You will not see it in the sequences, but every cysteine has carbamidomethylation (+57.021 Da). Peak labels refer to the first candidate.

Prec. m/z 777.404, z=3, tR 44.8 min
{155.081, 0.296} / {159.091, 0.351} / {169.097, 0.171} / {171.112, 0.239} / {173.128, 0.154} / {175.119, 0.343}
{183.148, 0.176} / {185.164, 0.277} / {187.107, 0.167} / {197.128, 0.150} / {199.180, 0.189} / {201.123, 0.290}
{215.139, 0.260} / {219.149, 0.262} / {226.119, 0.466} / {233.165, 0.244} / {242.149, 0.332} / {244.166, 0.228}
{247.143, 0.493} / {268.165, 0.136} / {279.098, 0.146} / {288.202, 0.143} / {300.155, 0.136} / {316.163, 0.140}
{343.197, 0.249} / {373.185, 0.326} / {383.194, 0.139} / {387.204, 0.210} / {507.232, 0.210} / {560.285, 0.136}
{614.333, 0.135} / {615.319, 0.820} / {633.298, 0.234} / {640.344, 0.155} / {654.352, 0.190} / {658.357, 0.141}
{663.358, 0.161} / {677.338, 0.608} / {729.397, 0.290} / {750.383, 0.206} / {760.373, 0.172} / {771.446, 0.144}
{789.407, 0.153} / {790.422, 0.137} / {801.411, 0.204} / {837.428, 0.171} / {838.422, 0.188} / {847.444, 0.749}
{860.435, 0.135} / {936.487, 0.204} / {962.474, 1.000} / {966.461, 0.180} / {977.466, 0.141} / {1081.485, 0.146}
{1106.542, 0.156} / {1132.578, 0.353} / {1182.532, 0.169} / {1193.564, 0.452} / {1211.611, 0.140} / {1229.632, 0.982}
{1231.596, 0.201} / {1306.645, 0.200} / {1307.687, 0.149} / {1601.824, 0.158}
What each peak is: 175.12: y1+ | 962.47: y9+ | 1132.58: y11+ | 1229.63: y12+ | 615.32: y12++ | 1601.82: y15+ | 801.41: y15++ | 242.15: b3+ | 343.20: b4+ | 658.36: b7+ | 729.40: b8+ | 387.20: y7-H2O++ | 1211.61: y12-H2O+ | 640.34: b7-H2O+ | 936.49: b10-H2O+ | 268.17: int. PGL | 316.16: int. PAF | 373.19: int. PQF
Top candidate: AAVTPAFAPQFPGLNGLGIS[+27.9949]M[+15.9949]AR [long shot]
Neutral mass: 2329.190 Da

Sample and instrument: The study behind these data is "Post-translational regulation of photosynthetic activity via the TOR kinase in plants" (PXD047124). Taxonomy: Nicotiana benthamiana. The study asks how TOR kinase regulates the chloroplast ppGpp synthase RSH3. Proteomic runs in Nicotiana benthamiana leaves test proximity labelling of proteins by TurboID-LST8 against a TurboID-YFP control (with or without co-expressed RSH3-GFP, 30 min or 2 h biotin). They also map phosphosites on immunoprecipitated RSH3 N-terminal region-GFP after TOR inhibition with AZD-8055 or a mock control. Sample conditions: material: leaf; treatment: biotin labelling; time: 2 h; extract: streptavidin enrichment of biotinylated proteins. Proteins were digested with trypsin. The fragmentation method was HCD, and the measurements were made on Q Exactive.